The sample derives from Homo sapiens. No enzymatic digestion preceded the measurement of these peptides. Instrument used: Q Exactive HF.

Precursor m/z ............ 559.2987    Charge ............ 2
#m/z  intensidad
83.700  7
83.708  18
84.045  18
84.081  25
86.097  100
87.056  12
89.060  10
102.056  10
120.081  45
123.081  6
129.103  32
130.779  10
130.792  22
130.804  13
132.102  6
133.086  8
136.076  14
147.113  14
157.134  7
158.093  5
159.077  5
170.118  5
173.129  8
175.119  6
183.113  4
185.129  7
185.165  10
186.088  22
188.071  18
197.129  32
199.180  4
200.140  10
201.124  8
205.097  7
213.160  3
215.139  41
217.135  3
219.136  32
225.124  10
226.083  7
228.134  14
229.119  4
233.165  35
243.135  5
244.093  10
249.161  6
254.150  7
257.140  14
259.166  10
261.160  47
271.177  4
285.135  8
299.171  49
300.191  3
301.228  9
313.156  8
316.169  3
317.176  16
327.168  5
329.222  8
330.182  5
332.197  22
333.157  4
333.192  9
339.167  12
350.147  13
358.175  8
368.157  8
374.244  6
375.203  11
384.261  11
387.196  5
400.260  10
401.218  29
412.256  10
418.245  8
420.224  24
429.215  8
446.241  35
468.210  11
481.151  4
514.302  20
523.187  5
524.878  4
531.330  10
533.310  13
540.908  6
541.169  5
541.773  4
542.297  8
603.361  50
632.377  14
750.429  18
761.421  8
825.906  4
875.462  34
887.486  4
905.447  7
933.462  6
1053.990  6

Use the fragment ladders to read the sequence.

A precursor at m/z 559.2987 with charge 2+ means a neutral mass of 1116.583 Da.

y-ion ladder, read starting at the C-terminus, from H2O plus a proton (19.018):
y1 147.113: +128.095 = K
y2 333.192: +186.079 = W
y3 420.224: +87.032 = S
y4 533.310: +113.086 = L/I
y5 632.377: +99.067 = V
y6 761.421: +129.044 = E
y7 875.462: +114.041 = N
The last y ion falls 242.13 short of MH+, which corresponds to a gap that fits E + L/I, or K + N (order open)

What the steps support is (242.13 Da)NEVLSWK; they leave the rest open. I and L are not distinguished.

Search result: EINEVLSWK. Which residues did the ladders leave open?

242.13: EI, 242.127 by calculation
Calculated mass 1116.582 Da; observed 1116.583 Da.

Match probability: 99%
Peak labels:
m/z 86.097: imm L/I
m/z 215.139: a2+
m/z 875.462: y7+
m/z 129.103: y1-H2O+
m/z 84.081: imm K-NH3
m/z 420.224: y3+
m/z 84.045: imm E-H2O
m/z 147.113: y1+
m/z 632.377: y5+
m/z 533.310: y4+
m/z 87.056: imm N
m/z 339.167: b3-H2O+
m/z 468.210: b4-H2O+
m/z 225.124: b2-H2O+
m/z 102.056: a1+
m/z 333.192: y2+
m/z 761.421: y6+
m/z 243.135: b2+
m/z 316.169: y2-NH3+
m/z 300.191: int. VLS